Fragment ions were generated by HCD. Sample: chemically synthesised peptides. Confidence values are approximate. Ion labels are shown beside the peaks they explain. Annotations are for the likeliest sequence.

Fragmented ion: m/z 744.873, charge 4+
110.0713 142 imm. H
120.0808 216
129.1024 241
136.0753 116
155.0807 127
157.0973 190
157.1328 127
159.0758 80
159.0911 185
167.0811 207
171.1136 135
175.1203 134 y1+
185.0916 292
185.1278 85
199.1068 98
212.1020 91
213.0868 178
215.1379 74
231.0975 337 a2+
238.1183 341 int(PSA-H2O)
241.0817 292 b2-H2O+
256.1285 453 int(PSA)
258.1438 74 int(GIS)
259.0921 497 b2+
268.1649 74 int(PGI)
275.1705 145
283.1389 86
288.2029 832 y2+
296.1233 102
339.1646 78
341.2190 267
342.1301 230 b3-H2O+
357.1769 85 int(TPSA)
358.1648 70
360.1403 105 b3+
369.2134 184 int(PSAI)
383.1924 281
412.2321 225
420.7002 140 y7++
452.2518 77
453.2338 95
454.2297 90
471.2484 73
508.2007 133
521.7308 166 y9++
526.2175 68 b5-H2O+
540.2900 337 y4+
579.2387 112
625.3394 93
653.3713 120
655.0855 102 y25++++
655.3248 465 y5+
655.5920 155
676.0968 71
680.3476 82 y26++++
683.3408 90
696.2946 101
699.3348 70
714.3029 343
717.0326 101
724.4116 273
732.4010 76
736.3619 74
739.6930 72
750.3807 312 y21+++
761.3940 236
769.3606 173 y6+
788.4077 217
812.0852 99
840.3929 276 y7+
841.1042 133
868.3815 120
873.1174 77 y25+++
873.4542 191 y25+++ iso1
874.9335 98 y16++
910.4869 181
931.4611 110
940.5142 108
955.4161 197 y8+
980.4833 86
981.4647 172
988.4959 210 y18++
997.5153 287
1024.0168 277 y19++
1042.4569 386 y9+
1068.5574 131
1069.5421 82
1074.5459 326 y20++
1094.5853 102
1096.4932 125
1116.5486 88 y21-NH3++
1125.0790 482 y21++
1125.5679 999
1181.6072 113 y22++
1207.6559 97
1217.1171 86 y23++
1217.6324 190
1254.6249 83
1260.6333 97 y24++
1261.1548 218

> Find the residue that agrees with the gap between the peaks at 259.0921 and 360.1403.
Measured gap 101.0482 versus residue mass 101.0477: a match to threonine (T).

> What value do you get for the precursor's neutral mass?
2975.463 Da, found by subtracting 1.00728 from the m/z and multiplying the difference by 4.

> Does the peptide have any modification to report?
No modifications to list.

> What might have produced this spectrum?
EETPSAITTANIRPVSPGISDANDHDLR (0.99)